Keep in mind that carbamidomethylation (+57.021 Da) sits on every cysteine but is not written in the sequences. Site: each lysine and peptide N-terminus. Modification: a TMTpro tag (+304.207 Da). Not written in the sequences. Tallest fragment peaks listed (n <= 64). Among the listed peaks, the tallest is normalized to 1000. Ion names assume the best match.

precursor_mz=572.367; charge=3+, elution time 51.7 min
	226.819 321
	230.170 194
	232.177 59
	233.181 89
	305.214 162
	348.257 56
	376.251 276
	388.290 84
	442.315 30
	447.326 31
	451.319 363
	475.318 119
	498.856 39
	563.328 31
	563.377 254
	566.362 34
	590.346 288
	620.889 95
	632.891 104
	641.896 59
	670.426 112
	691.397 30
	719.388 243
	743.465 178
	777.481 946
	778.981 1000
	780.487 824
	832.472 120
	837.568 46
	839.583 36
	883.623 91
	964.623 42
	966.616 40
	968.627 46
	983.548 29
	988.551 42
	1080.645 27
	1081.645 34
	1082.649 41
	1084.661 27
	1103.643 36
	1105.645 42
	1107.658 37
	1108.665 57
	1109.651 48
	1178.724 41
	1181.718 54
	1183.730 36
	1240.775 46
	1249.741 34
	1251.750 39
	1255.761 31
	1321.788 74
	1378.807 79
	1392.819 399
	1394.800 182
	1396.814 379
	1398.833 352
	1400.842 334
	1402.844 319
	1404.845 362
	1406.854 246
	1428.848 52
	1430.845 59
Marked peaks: 451.319 (y1 +K), 883.623 (y2 +K), 442.315 (y2++), 498.856 (y3++ +I), 563.377 (y4++ +E), 1240.775 (y5 +D), 620.889 (y5++), 670.426 (y6++ +V), 376.251 (b1 +A), 475.318 (b2 +V), 590.346 (b3 +D), 719.388 (b4 +E), 832.472 (b5 +I), 632.891 (b6++ +K), 348.257 (a1), 447.326 (a2), 691.397 (a4), 566.362 (p-H2O+++), 305.214 (tag ion)
Candidates: {"AVDEIKK": "uncertain, 50%", "AVDELKK": "uncertain, 50%"}
Mass alone cannot separate the I and L versions.
Measured neutral mass: 1714.079 Da

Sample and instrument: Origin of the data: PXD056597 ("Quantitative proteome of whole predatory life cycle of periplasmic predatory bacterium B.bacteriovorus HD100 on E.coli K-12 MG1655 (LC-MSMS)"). Sample origin: Bdellovibrio bacteriovorus HD100. The sample: strain: HD100 and K-12 MG1655; material: cell pellet; genotype: wild type; medium: Ca/HEPES buffer. Protease for the digest: trypsin. Data acquired on Orbitrap Fusion Lumos.